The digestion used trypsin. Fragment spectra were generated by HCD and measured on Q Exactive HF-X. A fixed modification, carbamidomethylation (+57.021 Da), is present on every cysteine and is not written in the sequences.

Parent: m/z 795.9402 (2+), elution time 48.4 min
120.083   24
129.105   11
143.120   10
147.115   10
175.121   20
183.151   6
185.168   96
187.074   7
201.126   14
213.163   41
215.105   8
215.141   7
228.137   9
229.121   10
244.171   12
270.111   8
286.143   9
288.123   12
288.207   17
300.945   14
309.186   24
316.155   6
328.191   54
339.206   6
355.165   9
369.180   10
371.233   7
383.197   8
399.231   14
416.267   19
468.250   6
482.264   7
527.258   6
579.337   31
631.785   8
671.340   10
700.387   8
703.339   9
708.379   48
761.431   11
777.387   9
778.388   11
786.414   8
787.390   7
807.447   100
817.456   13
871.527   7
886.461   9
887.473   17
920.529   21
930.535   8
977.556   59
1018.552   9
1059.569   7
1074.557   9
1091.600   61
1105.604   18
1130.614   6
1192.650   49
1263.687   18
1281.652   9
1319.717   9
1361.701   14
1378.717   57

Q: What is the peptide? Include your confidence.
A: IVDATNGIVEYQLR [very high, 99%]

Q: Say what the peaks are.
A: 175.121 = y1, 185.168 = a2, 187.074 = internal-DA, 201.126 = internal-VE-28, 213.163 = b2, 215.105 = internal-VD, 229.121 = internal-VE, 270.111 = internal-DAT-18, 286.143 = internal-VDA, 288.123 = internal-DAT, 288.207 = y2, 328.191 = b3, 371.233 = a4, 399.231 = b4, 416.267 = y3, 482.264 = b5-18, 579.337 = y4, 671.340 = b7, 708.379 = y5, 807.447 = y6, 920.529 = y7, 977.556 = y8, 1091.600 = y9, 1192.650 = y10, 1263.687 = y11, 1361.701 = y12-17, 1378.717 = y12

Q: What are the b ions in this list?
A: b2, b3, b4 and b7.

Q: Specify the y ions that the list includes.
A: y1, y2, y3, y4, y5, y6, y7, y8, y9, y10, y11 and y12.

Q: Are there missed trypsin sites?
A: Zero missed sites.

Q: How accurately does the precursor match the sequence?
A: The error is +15.4 ppm, given a calculated m/z of 795.9279.